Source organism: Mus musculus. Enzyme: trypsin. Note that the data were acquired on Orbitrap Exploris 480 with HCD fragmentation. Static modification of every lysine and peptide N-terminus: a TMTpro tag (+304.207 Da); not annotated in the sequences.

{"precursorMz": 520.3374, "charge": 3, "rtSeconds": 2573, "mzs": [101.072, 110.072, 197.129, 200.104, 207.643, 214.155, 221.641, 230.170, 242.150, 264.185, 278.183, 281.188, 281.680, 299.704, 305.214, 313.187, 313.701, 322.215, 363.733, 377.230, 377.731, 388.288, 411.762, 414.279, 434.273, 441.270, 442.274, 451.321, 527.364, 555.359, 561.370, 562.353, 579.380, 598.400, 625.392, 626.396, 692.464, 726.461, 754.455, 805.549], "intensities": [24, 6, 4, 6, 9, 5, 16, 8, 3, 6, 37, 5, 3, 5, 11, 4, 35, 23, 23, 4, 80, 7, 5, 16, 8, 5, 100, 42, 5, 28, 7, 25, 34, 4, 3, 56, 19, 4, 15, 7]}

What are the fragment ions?
101.072,immonium Q
110.072,immonium H
200.104,int. AQ
214.155,int. QL-CO
221.641,b1^2
242.150,int. QL
278.183,b2^2
281.680,y2-NH3^2
305.214,cleaved tag
313.187,int. LAQ
313.701,b3^2
377.731,b4^2
414.279,a1
434.273,b5^2
442.274,b1
451.321,y1
527.364,a2
555.359,b2
561.370,y2-H2O
562.353,y2-NH3
579.380,y2
598.400,a3
626.396,b3
692.464,y3
726.461,a4
754.455,b4
805.549,y4

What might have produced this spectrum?
HLAQLLQK
Reliability: 0.99
Competing matches: none close

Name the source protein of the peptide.
GH3 domain-containing protein (Ghdc, Q99J23), residues 521 to 528.

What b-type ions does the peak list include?
b1, b2, b3, b4 and b5.

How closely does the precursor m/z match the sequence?
The deviation from the calculated m/z of 520.3357 is +3.3 ppm.

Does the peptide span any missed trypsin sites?
Zero missed sites.